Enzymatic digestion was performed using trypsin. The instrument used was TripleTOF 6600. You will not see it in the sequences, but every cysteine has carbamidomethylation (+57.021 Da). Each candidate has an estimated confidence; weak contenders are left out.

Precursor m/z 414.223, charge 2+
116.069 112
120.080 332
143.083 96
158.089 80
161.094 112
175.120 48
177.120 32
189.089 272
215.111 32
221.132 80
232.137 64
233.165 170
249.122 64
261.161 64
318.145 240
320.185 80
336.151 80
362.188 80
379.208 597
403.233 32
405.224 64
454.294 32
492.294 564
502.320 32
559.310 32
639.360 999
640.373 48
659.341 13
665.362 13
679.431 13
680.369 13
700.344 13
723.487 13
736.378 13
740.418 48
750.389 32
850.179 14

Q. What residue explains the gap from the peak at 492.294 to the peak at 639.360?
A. Gap 147.066: phenylalanine (F), residue mass 147.068.

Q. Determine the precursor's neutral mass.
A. Applying (m/z − 1.00728) × 2 yields 826.431 Da.

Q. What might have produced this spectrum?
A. STFIFGR, 99%

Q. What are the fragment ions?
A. 175.120 = y1, 232.137 = y2, 379.208 = y3, 492.294 = y4, 639.360 = y5, 320.185 = y5 2+, 740.418 = y6, 189.089 = b2, 336.151 = b3, 158.089 = y1-NH3, 215.111 = y2-NH3, 362.188 = y3-NH3, 318.145 = b3-H2O, 161.094 = a2, 405.224 = p-H2O 2+, 233.165 = int FI-CO, 249.122 = int TF, 261.161 = int FI, 120.080 = immonium F

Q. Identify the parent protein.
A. non-specific serine/threonine protein kinase (LOC101509201, A0A1S2YFE0), residues 59 to 65.